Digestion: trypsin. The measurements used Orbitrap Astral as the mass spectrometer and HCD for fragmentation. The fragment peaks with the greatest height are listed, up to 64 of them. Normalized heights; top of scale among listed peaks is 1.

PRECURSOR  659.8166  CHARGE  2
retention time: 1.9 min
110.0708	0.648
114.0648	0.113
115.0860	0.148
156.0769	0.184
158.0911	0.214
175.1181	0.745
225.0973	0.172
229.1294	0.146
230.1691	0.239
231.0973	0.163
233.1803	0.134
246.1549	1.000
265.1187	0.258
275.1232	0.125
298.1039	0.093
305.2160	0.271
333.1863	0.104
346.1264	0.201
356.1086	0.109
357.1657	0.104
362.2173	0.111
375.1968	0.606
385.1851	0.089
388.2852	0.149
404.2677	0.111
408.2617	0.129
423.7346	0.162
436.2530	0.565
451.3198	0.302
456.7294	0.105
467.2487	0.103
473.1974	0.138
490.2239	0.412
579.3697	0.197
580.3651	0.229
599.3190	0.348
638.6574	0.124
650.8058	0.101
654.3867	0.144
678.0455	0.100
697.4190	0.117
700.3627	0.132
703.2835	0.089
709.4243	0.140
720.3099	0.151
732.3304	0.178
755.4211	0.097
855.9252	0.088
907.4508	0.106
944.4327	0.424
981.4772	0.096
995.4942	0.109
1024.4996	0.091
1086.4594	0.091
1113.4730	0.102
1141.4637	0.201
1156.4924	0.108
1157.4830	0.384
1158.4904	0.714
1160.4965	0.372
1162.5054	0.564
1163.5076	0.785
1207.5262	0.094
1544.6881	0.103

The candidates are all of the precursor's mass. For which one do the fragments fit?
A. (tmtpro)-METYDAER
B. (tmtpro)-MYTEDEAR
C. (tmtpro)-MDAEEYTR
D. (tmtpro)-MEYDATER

Final answer: B, (tmtpro)-MYTEDEAR.

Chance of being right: 99%
Fragment matches:
| m/z | ion |
|---|---|
| 158.0911 | y1-NH3 |
| 175.1181 | y1 |
| 229.1294 | y2-NH3 |
| 246.1549 | y2 |
| 375.1968 | y3 |
| 408.2617 | a1 |
| 436.2530 | b1 |
| 473.1974 | y4-NH3 |
| 490.2239 | y4 |
| 599.3190 | b2 |
| 650.8058 | p-H2O^2 |
| 700.3627 | b3 |
| 703.2835 | y6-NH3 |
| 720.3099 | y6 |
| 944.4327 | b5 |